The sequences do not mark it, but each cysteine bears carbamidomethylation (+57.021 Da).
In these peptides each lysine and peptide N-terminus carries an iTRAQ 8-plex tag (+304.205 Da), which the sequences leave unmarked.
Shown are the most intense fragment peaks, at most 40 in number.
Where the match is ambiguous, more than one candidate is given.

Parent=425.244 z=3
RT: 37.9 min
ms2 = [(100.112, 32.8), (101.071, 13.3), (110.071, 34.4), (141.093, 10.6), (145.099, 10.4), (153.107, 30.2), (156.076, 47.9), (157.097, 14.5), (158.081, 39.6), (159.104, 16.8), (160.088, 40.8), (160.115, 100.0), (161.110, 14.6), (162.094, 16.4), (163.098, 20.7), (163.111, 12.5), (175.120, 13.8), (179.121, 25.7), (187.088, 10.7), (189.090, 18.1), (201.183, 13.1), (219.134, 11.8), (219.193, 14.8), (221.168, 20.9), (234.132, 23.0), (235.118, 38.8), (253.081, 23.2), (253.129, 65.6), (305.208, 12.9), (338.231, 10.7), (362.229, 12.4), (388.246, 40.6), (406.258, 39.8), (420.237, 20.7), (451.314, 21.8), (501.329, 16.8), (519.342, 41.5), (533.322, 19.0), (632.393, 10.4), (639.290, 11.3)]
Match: TIVQGFAPH
Confidence in the match: very strong, 98%
Molecular formula: C52[13C]7H92N15[15N]O15
Share of listed intensity explained: 31%
Backbone bonds with an ion: 4 of 8
Specificity: one end was not made by the enzyme
Fragment assignments:
* 156.076 = y1
* 253.129 = y2
* 406.258 = b1
* 519.342 = b2
* 235.118 = y2-H2O
* 639.290 = y6-NH3
* 501.329 = b2-H2O
* 101.071 = Imm-Q
* 110.071 = Imm-H

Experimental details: This one is from Penaeus vannamei. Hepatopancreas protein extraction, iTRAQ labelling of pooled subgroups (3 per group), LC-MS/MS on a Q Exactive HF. Recorded for this sample: material: hepatopancreas; treatment: white spot syndrome virus infection; time: 12 h post infection. Enzyme used for proteolysis: trypsin. The mass spectrometer used for acquisition was Q Exactive HF.